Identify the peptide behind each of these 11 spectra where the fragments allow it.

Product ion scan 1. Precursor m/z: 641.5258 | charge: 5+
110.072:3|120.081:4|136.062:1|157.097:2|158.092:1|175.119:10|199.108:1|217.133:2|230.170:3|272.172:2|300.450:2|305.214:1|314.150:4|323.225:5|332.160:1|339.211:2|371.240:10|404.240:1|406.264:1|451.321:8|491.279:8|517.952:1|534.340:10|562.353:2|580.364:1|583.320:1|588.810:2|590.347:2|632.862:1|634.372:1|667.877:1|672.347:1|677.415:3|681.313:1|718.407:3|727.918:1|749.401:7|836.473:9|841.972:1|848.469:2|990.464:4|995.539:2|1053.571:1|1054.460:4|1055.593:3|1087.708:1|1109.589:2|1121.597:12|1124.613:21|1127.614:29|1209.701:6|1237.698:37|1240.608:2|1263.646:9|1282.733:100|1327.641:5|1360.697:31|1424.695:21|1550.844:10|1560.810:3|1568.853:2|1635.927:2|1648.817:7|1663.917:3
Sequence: [TMTpro]-ELTNRHS[Phospho]LPFSLPSQM[Oxidation]EPRPDVPR (0.90); alternatively [TMTpro]-ELTNRHSLPFS[Phospho]LPSQM[Oxidation]EPRPDVPR (0.05)
The fragments leave the site open.
Modifications: a TMTpro tag on the N-terminus, phosphorylation on S7 and oxidation on M16
Molecular formula: C130[13C]7H221N38[15N]2O44PS
Taxon: Homo sapiens
Annotated peaks for the first candidate: [(110.072, "imm H"), (120.081, "imm F"), (158.092, "y1-NH3"), (175.119, "y1"), (272.172, "y2"), (305.214, "intact tag"), (314.150, "internal-PFS-H2O"), (332.160, "internal-PFS"), (371.240, "y3"), (406.264, "a1"), (583.320, "y5"), (667.877, "b9-H3PO4++"), (836.473, "y7"), (1055.593, "b6"), (1124.613, "b7-H3PO4"), (1237.698, "b8-H3PO4"), (1240.608, "y10"), (1263.646, "y11-CH4SO"), (1327.641, "y11"), (1360.697, "y12-CH4SO"), (1424.695, "y12"), (1560.810, "y14-CH4SO"), (1568.853, "b11-H3PO4"), (1648.817, "b11-H2O")]

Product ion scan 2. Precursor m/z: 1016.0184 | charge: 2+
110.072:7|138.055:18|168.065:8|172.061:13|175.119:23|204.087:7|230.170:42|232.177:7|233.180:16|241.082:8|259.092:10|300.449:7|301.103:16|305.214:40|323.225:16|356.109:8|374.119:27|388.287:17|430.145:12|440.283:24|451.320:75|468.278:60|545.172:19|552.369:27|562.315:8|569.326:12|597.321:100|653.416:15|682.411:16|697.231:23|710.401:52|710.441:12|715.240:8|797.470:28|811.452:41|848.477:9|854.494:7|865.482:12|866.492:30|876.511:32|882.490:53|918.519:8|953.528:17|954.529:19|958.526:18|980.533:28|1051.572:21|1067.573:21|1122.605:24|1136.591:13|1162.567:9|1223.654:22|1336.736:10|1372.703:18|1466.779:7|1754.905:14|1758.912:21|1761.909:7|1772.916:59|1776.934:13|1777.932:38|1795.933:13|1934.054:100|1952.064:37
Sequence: [TMTpro]-YEITAANS[Phospho]SGTTK[TMTpro] (0.98)
Modifications: a TMTpro tag on the N-terminus, phosphorylation on S8 and a TMTpro tag on K13
Molecular formula: C72[13C]14H142N17[15N]4O32P
Taxon: Homo sapiens
Annotated peaks: [(305.214, "intact tag"), (440.283, "a1"), (451.320, "y1"), (468.278, "b1"), (552.369, "y2"), (569.326, "a2"), (597.321, "b2"), (653.416, "y3"), (682.411, "a3"), (710.401, "b3"), (710.441, "y4"), (797.470, "y5"), (811.452, "b4"), (854.494, "a5"), (866.492, "y6-H3PO4"), (882.490, "b5"), (953.528, "b6"), (954.529, "b6 13C"), (980.533, "y7-H3PO4"), (1051.572, "y8-H3PO4"), (1067.573, "b7"), (1122.605, "y9-H3PO4"), (1136.591, "b8-H3PO4"), (1223.654, "y10-H3PO4"), (1336.736, "y11-H3PO4")]

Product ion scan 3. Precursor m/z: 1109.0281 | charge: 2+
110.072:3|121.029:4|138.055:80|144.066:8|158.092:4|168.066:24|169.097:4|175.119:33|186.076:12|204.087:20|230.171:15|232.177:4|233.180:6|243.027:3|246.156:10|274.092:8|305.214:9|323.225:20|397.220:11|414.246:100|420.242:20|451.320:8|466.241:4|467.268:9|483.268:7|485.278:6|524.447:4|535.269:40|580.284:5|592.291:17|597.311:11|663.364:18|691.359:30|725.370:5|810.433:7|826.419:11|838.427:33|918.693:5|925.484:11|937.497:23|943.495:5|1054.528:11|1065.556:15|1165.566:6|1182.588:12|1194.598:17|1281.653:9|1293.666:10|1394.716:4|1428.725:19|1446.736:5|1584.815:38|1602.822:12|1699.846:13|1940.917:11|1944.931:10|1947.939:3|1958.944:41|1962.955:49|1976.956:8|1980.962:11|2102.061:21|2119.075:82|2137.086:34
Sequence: [TMTpro]-DDGVFVQEVTQNS[Phospho]PAAR (0.99)
Modifications: a TMTpro tag on the N-terminus and phosphorylation on S13
Molecular formula: C85[13C]7H147N24[15N]2O35P
Taxon: Homo sapiens
Annotated peaks: [(158.092, "y1-NH3"), (169.097, "internal-PA"), (175.119, "y1"), (246.156, "y2"), (305.214, "intact tag"), (397.220, "y4-NH3"), (414.246, "y4"), (420.242, "b1"), (483.268, "y5-H3PO4"), (535.269, "b2"), (592.291, "b3"), (597.311, "y6-H3PO4"), (663.364, "a4"), (691.359, "b4"), (725.370, "y7-H3PO4"), (810.433, "a5"), (826.419, "y8-H3PO4"), (838.427, "b5"), (925.484, "y9-H3PO4"), (937.497, "b6"), (1054.528, "y10-H3PO4"), (1065.556, "b7"), (1182.588, "y11-H3PO4"), (1194.598, "b8"), (1281.653, "y12-H3PO4"), (1293.666, "b9"), (1394.716, "b10"), (1428.725, "y13-H3PO4"), (1584.815, "y15-H3PO4"), (1699.846, "y16-H3PO4")]

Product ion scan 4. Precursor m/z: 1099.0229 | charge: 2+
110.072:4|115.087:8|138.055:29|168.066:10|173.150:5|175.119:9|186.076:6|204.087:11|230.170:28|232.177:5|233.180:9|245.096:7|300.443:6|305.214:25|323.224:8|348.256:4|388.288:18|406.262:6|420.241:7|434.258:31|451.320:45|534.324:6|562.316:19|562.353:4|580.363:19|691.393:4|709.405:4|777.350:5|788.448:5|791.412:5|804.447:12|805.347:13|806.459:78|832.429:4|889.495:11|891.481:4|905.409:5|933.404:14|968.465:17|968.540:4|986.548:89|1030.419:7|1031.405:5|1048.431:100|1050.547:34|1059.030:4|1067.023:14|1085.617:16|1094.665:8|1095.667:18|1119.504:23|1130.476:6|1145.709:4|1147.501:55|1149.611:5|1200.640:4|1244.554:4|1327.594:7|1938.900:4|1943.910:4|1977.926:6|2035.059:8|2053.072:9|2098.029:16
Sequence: [TMTpro]-EQY[Phospho]QDVPM[Oxidation]PEEK[TMTpro] (0.99)
Modifications: a TMTpro tag on the N-terminus, phosphorylation on Y3, oxidation on M8 and a TMTpro tag on K12
Molecular formula: C80[13C]14H148N17[15N]4O34PS
Taxon: Homo sapiens
Annotated peaks: [(245.096, "internal-PM[Oxidation]"), (305.214, "intact tag"), (406.262, "a1"), (434.258, "b1"), (451.320, "y1"), (534.324, "a2"), (562.316, "b2"), (562.353, "y2-H2O"), (580.363, "y2"), (691.393, "y3-H2O"), (709.405, "y3"), (777.350, "a3"), (788.448, "y4-H2O"), (805.347, "b3"), (806.459, "y4"), (889.495, "y5-CH4SO"), (905.409, "a4"), (933.404, "b4"), (986.548, "y6-CH4SO"), (1030.419, "b5-H2O"), (1031.405, "b5-NH3"), (1048.431, "b5"), (1050.547, "y6"), (1067.023, "p-CH4SO++"), (1085.617, "y7-CH4SO"), (1119.504, "a6"), (1130.476, "b6-NH3"), (1147.501, "b6"), (1149.611, "y7"), (1200.640, "y8-CH4SO"), (1244.554, "b7"), (1327.594, "b8-CH4SO")]

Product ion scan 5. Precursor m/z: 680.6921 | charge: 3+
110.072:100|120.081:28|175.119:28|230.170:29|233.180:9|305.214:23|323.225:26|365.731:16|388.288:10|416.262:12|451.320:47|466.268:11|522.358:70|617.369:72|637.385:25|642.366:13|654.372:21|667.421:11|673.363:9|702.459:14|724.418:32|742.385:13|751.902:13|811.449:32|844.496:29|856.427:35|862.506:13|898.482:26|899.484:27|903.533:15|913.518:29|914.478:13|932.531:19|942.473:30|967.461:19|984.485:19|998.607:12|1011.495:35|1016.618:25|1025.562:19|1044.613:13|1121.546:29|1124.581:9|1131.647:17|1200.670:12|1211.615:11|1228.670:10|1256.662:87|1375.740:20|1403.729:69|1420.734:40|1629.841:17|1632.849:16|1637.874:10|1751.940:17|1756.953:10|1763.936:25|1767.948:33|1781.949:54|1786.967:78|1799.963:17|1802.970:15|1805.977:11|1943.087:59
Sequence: [TMTpro]-RSS[Phospho]LNSISSSDAK[TMTpro] (0.75); alternatively [TMTpro]-RS[Phospho]SLNSISSSDAK[TMTpro] (0.25)
The fragments leave the site open.
Taxon: Homo sapiens
Annotated peaks for the first candidate: [(305.214, "intact tag"), (365.731, "b4-H3PO4++"), (451.320, "y1"), (466.268, "b6-H3PO4++"), (522.358, "y2"), (617.369, "b3-H3PO4"), (637.385, "y3"), (724.418, "y4"), (811.449, "y5"), (844.496, "b5-H3PO4"), (898.482, "y6"), (899.484, "y6 13C"), (914.478, "a5"), (942.473, "b5"), (1011.495, "b6-H2O"), (1044.613, "b7-H3PO4"), (1124.581, "b7-H2O"), (1131.647, "b8-H3PO4"), (1211.615, "b8-H2O"), (1420.734, "b11-H3PO4")]

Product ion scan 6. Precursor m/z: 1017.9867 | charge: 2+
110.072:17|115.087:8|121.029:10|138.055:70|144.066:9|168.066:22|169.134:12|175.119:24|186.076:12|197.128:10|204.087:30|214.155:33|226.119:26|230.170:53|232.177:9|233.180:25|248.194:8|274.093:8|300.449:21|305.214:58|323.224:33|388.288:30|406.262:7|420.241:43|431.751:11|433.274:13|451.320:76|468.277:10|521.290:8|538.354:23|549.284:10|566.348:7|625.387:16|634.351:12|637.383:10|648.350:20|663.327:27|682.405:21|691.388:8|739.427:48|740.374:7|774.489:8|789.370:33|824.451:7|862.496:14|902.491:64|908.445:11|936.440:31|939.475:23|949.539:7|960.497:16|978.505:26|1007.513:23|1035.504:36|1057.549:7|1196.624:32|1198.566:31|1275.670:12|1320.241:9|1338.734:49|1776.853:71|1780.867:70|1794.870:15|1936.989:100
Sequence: [TMTpro]-DENGS[Phospho]FVYGGSSK[TMTpro] (0.99)
Modifications: a TMTpro tag on the N-terminus, phosphorylation on S5 and a TMTpro tag on K13
Molecular formula: C73[13C]14H134N17[15N]4O32P
Annotated peaks: [(305.214, "intact tag"), (420.241, "b1"), (451.320, "y1"), (521.290, "a2"), (538.354, "y2"), (549.284, "b2"), (625.387, "y3"), (663.327, "b3"), (682.405, "y4"), (739.427, "y5"), (789.370, "b5-H3PO4"), (902.491, "y6"), (936.440, "b6-H3PO4"), (1035.504, "b7-H3PO4"), (1198.566, "b8-H3PO4")]

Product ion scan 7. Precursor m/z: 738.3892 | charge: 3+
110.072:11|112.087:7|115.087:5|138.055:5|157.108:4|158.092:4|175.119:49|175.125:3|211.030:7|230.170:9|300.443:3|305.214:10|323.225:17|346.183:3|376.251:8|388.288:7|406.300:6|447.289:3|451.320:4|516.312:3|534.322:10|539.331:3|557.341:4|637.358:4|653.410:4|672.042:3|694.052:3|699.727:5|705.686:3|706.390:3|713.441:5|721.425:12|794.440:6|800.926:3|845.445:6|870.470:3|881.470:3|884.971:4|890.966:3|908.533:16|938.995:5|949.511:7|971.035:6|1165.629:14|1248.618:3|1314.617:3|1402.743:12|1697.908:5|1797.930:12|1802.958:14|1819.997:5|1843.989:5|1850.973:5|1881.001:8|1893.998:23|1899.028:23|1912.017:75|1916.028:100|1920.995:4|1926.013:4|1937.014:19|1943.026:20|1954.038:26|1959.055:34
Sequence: [TMTpro]-AASPYSQRPAS[Phospho]PTAIRR (0.98)
Modifications: a TMTpro tag on the N-terminus and phosphorylation on S11
Molecular formula: C86[13C]7H155N28[15N]2O30P
Taxon: Homo sapiens
Annotated peaks: [(112.087, "imm R-NH3"), (157.108, "y1-H2O"), (158.092, "y1-NH3"), (175.119, "y1"), (305.214, "intact tag"), (376.251, "b1"), (447.289, "b2"), (516.312, "b3-H2O"), (534.322, "b3"), (713.441, "y6"), (794.440, "b5"), (800.926, "b13-H3PO4++"), (870.470, "y16-H3PO4++"), (881.470, "b6"), (971.035, "b16-H3PO4++"), (1165.629, "b8"), (1402.743, "b11-H3PO4")]

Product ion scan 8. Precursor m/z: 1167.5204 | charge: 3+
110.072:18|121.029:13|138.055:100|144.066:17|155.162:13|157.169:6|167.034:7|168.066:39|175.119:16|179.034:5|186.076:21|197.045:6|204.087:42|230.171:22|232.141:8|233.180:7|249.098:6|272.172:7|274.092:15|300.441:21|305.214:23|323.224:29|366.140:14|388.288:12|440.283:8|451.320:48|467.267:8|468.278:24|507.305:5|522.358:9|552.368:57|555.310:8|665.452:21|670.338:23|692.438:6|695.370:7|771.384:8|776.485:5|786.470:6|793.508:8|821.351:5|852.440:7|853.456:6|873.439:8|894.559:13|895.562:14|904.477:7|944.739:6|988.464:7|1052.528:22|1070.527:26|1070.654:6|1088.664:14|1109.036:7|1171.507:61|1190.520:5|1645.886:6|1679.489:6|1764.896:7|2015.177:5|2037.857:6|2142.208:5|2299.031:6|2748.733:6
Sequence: [TMTpro]-YSDTTDS[Phospho]DPENEPFDEDQHTQITK[TMTpro] (0.45); alternatively [TMTpro]-YSDTT[Phospho]DSDPENEPFDEDQHTQITK[TMTpro] (0.40); alternatively another sequence or form (0.15)
The fragments leave the site open.
Taxon: Homo sapiens
Annotated peaks for the first candidate: [(110.072, "imm H"), (305.214, "intact tag"), (440.283, "a1"), (451.320, "y1"), (468.278, "b1"), (507.305, "y6-H2O++"), (552.368, "y2"), (555.310, "b2"), (665.452, "y3"), (670.338, "b3"), (771.384, "b4"), (776.485, "y4-NH3"), (793.508, "y4"), (873.439, "y12-NH3++"), (894.559, "y5"), (895.562, "y5 13C"), (1171.507, "b8-H3PO4")]

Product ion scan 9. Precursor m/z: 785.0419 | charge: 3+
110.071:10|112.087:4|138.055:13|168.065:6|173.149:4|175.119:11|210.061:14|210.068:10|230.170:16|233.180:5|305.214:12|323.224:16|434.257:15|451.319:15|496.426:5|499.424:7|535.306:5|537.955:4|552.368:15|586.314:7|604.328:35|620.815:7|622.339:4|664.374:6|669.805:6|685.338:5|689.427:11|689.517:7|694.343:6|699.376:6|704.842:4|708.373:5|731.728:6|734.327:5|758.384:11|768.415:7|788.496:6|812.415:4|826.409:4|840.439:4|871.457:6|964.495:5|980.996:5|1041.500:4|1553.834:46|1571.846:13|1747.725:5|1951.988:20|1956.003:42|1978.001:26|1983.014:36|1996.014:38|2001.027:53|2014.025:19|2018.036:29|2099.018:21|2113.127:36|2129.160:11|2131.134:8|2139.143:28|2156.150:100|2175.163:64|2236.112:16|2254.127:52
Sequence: [TMTpro]-ETS[Phospho]PEQRGS[Phospho]EVHTK[TMTpro] (0.99)
Modifications: a TMTpro tag on the N-terminus, phosphorylation on S3, phosphorylation on S9 and a TMTpro tag on K14
Molecular formula: C80[13C]14H157N23[15N]4O38P2
Taxon: Homo sapiens
Annotated peaks: [(110.071, "imm H"), (112.087, "imm R-NH3"), (305.214, "intact tag"), (434.257, "b1"), (451.319, "y1"), (535.306, "b2"), (552.368, "y2"), (604.328, "b3-H3PO4"), (664.374, "y9-H3PO4++"), (669.805, "b9-H3PO4++"), (689.427, "y3"), (734.327, "b10-H3PO4++"), (788.496, "y4"), (826.409, "y11++"), (1553.834, "y11-H3PO4")]

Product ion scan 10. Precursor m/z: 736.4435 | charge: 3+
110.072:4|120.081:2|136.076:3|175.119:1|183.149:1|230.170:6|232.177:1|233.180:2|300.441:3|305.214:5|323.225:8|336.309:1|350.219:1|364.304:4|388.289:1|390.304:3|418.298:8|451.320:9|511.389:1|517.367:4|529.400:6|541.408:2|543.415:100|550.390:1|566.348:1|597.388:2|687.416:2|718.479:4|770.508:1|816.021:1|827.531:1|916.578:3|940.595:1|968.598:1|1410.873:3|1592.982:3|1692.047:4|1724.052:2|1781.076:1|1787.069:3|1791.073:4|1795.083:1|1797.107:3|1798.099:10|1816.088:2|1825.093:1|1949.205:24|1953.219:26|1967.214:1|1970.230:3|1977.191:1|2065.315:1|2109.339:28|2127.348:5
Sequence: [TMTpro]-LVLS[Phospho]AGPLRPTPAVK[TMTpro] (0.90)
Modifications: a TMTpro tag on the N-terminus, phosphorylation on S4 and a TMTpro tag on K15
Molecular formula: C86[13C]14H174N21[15N]4O27P
Taxon: Homo sapiens
Annotated peaks: [(305.214, "intact tag"), (390.304, "a1"), (418.298, "b1"), (451.320, "y1"), (517.367, "b2"), (550.390, "y2"), (597.388, "b9-H3PO4++"), (718.479, "y4"), (770.508, "b5-H3PO4"), (827.531, "b6-H3PO4"), (916.578, "y6"), (1410.873, "y11"), (1592.982, "y13-H3PO4"), (1692.047, "y14-H3PO4")]

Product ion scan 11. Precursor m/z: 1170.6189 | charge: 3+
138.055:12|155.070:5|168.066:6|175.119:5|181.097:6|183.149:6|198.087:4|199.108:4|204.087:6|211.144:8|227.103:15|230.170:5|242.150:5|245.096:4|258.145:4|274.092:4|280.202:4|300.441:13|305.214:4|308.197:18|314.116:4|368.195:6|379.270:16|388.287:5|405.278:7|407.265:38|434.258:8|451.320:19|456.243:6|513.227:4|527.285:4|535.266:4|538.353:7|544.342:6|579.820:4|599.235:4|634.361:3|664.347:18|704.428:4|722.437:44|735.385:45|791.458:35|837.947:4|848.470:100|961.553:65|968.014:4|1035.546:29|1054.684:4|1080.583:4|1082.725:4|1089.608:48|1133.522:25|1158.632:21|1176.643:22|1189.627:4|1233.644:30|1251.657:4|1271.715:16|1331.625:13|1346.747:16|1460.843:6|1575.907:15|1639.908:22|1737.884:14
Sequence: [TMTpro]-ETEALLQSIGISPEPPLVPTPM[Oxidation]S[Phospho]PSSK[TMTpro] (0.99)
Modifications: a TMTpro tag on the N-terminus, oxidation on M22, phosphorylation on S23 and a TMTpro tag on K27
Molecular formula: C140[13C]14H256N31[15N]4O52PS
Annotated peaks: [(181.097, "internal-PT-H2O"), (183.149, "internal-PL-CO"), (199.108, "internal-PT"), (211.144, "internal-PL"), (227.103, "internal-PE"), (242.150, "internal-LQ"), (245.096, "internal-PM[Oxidation]"), (258.145, "internal-SIG"), (305.214, "intact tag"), (308.197, "internal-PPL"), (407.265, "internal-PPLV"), (434.258, "b1"), (451.320, "y1"), (538.353, "y2"), (664.347, "b3"), (704.428, "y4-H2O"), (722.437, "y4"), (735.385, "b4"), (791.458, "y5-H3PO4"), (848.470, "b5"), (961.553, "b6"), (1035.546, "y7-H3PO4"), (1089.608, "b7"), (1133.522, "y7"), (1158.632, "b8-H2O"), (1176.643, "b8"), (1233.644, "y9-H3PO4"), (1271.715, "b9-H2O"), (1331.625, "y9"), (1346.747, "b10"), (1639.908, "y13-H3PO4"), (1737.884, "y13")]

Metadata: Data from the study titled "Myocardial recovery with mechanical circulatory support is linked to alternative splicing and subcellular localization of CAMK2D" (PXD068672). The sample was taken from Homo sapiens. Protease for the digest: trypsin. Recorded on Q Exactive HF-X. Multiply charged fragments may be listed at their singly charged m/z, since the data were charge-deconvoluted.